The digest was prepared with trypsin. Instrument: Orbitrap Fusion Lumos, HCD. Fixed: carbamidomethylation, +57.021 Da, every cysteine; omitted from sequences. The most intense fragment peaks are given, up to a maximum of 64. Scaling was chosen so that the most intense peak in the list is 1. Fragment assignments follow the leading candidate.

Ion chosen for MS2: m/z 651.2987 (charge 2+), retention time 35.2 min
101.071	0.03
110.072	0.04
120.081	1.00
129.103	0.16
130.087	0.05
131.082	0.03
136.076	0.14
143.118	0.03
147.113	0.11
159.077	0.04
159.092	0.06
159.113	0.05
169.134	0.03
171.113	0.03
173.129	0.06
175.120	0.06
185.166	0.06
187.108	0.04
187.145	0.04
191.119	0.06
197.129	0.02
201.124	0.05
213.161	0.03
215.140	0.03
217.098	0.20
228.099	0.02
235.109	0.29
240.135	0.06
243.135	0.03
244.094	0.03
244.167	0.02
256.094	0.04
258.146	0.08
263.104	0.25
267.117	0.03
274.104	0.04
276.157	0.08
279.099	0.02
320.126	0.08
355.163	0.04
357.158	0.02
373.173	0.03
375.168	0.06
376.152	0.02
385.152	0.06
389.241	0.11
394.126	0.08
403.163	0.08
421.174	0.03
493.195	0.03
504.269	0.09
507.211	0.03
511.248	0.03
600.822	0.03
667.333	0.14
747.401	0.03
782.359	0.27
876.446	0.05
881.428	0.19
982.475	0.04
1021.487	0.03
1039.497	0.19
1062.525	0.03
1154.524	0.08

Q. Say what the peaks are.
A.
- F immonium, 120.081
- a2, 235.109
- y6, 782.359
- b2, 263.104
- y9, 1039.497
- y7, 881.428
- y1-H2O, 129.103
- y5, 667.333
- Y immonium, 136.076
- y3, 389.241
- y1, 147.113
- y4, 504.269
- internal-DYD, 394.126
- y2-H2O, 258.146
- b3, 320.126
- b4-H2O, 403.163
- y10, 1154.524
- y2, 276.157
- internal-TV-CO, 173.129
- y1-NH3, 130.087
- internal-TV, 201.124
- y8, 982.475
- internal-DGT-H2O, 256.094
- internal-DGT, 274.104
- internal-GT, 159.077
- internal-LE-CO, 215.140
- internal-GT-CO, 131.082
- internal-VDYD, 493.195
- b4, 421.174
- y9-H2O^2+, 511.248
- internal-DGTV, 373.173
- y9-H2O, 1021.487
- internal-DYDL, 507.211
- internal-LE, 243.135
- internal-DY, 279.099

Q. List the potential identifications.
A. FDGTVDYDLEK, probability 0.99

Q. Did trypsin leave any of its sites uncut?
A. No site was missed.

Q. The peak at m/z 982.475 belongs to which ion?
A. For m/z 982.475, the assignment is y8: the last 8 residues (TVDYDLEK), charge 1+.

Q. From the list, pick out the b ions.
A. b2, b3 and b4.

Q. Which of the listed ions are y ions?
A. y1, y2, y3, y4, y5, y6, y7, y8, y9 and y10.